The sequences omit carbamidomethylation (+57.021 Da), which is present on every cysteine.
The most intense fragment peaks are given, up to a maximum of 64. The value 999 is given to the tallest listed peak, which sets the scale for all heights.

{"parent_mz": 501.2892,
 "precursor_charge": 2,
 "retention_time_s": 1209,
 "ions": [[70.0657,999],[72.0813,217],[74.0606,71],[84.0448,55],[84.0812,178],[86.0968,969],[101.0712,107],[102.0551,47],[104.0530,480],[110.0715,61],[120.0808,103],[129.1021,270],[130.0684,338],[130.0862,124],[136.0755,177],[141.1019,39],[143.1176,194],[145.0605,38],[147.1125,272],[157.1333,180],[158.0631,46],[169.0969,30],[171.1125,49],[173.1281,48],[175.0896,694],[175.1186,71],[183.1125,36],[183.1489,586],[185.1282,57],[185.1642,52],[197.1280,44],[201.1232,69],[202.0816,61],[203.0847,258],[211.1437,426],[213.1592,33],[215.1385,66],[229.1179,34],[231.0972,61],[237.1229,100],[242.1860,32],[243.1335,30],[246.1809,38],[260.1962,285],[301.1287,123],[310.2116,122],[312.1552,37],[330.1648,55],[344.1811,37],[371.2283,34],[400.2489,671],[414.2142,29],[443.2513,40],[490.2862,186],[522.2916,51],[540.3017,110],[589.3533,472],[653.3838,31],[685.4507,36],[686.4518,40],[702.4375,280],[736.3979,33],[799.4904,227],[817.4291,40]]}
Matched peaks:
| m/z | ion |
|---|---|
| 147.11 | y(1) +K |
| 260.20 | y(2) +L |
| 490.29 | y(4) +TE |
| 589.35 | y(5) +V |
| 702.44 | y(6) +L |
| 799.49 | y(7) +P |
| 400.25 | y(7)(2+) |
| 203.08 | b(2) +MA |
| 129.10 | y(1)-18 |
| 130.09 | y(1)-17 |
| 242.19 | y(2)-18 |
| 371.23 | y(3)-18 |
| 175.09 | a(2) |
| 141.10 | int AP-28 |
| 169.10 | int AP |
| 173.13 | int VT-28 |
| 183.11 | int VT-18 |
| 183.15 | int PL-28 |
| 185.16 | int LV-28 |
| 201.12 | int VT |
| 211.14 | int PL |
| 213.16 | int LV |
| 215.14 | int EL-28 |
| 231.10 | int TE |
| 243.13 | int EL |
| 310.21 | int PLV |
| 312.16 | int VTE-18 |
| 330.16 | int VTE |
| 344.18 | int TEL |
| 443.25 | int LVTE |
| 540.30 | int PLVTE |
| 653.38 | int PLVTEL |
| 70.07 | P immonium |
| 72.08 | V immonium |
| 74.06 | T immonium |
| 84.04 | E-18 immonium |
| 84.08 | K-17 immonium |
| 86.10 | L/I immonium |
| 102.06 | E immonium |
| 104.05 | M immonium |
Proposed sequence: MAPLVTELK
Confidence in the match: 0.99
Lower-ranked matches: none
Modified residues: none
Elemental formula: C45H80N10O13S
Theoretical neutral mass: 1000.5627 Da
Precursor error: +1.1 ppm
Explained intensity: 81%
Source protein: UDP-N-acetylglucosamine 2-epimerase (non-hydrolyzing) (Cthe_2601, A3DIM2)
Position in protein: 19-27
Species: Acetivibrio thermocellus

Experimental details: Conditions of this sample: organism: SEM1b microbial consortium (Ruminiclostridium thermocellum, Coprothermobacter proteolyticus, Methanothermobacter thermautotrophicus and others); material: cells from culture; medium: spruce cellulose medium; time: 18 h. Proteins were subjected to digestion with trypsin. How were the spectra acquired? On Q Exactive, using HCD.